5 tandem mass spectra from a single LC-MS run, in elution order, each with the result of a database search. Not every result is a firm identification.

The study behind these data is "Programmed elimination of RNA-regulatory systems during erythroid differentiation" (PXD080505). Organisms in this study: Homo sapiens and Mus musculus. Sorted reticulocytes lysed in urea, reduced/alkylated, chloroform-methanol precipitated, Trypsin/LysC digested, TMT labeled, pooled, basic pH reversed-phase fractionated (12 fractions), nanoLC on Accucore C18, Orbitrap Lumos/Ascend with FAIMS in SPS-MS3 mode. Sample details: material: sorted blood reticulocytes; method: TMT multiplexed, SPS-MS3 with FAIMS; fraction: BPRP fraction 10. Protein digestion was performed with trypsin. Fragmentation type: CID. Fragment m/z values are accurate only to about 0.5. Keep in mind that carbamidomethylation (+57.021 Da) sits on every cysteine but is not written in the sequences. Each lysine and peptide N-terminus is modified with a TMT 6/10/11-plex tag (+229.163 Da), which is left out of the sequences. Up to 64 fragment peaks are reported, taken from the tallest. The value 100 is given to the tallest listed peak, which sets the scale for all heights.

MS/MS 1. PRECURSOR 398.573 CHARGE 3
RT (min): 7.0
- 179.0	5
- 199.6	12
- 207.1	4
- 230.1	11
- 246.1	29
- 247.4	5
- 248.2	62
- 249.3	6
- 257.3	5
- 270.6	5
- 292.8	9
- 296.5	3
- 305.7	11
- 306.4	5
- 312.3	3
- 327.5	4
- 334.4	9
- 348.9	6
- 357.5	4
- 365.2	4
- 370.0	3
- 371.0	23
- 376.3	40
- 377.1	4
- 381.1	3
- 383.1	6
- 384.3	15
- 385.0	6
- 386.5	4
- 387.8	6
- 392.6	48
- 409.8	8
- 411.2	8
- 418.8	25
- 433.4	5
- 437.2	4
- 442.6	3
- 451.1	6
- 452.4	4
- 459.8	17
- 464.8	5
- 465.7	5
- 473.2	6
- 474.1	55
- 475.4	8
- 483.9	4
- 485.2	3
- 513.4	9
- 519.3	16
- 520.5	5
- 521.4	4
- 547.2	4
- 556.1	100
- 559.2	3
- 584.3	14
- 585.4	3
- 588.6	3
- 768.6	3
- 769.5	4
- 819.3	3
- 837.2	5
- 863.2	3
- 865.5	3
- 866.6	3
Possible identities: no reliable match

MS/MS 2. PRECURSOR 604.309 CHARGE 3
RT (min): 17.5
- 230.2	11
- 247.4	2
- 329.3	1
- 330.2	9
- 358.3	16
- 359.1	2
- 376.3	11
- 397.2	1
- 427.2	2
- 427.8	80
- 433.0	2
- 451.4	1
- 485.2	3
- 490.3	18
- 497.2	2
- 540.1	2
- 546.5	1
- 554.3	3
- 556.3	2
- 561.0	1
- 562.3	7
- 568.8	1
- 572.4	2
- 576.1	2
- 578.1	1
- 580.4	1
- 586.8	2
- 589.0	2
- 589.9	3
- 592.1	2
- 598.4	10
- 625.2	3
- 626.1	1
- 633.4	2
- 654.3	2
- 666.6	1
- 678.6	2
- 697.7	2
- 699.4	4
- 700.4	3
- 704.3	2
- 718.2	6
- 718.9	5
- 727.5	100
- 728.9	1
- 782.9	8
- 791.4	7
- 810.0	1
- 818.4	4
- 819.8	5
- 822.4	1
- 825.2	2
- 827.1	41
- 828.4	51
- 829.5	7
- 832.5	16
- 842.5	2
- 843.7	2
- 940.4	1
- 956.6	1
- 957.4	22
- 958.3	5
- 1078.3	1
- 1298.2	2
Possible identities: no reliable match

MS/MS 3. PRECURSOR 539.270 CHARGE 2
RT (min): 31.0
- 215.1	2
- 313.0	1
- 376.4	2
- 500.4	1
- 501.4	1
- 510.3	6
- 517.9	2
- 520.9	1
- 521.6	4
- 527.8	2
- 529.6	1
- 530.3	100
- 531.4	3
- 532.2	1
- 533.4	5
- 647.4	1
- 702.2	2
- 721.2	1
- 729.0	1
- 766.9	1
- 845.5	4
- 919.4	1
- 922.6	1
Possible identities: no reliable match

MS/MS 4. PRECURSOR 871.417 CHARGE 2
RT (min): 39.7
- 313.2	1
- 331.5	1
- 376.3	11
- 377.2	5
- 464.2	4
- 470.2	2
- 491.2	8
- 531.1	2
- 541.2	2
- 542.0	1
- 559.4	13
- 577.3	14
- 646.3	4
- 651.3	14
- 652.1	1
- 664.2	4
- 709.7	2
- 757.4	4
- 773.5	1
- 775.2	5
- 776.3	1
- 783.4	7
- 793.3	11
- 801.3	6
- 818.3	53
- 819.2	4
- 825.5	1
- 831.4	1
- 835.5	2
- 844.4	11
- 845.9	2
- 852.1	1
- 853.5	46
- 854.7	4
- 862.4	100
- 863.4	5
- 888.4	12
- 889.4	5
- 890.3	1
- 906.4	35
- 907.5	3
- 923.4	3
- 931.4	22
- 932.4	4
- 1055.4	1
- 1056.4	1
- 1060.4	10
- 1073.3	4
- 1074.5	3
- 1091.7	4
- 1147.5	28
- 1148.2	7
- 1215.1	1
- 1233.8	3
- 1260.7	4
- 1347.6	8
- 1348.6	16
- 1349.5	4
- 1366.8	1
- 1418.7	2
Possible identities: no peptide assigned

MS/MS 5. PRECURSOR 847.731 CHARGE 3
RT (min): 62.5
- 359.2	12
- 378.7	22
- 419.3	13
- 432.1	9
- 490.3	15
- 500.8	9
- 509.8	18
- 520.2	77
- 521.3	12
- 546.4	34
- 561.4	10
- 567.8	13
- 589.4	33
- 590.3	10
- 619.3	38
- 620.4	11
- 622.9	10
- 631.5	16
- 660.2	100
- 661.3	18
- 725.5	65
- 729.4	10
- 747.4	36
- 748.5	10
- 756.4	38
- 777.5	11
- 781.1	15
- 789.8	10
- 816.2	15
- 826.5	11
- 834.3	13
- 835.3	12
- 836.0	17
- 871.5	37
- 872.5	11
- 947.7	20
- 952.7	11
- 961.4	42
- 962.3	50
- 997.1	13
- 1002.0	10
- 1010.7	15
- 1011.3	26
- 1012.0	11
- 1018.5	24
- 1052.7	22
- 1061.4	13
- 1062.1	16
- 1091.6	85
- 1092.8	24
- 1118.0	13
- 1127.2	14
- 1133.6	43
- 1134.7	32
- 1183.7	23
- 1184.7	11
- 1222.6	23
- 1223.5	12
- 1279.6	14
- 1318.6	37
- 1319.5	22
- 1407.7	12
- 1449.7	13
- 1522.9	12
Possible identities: no confident match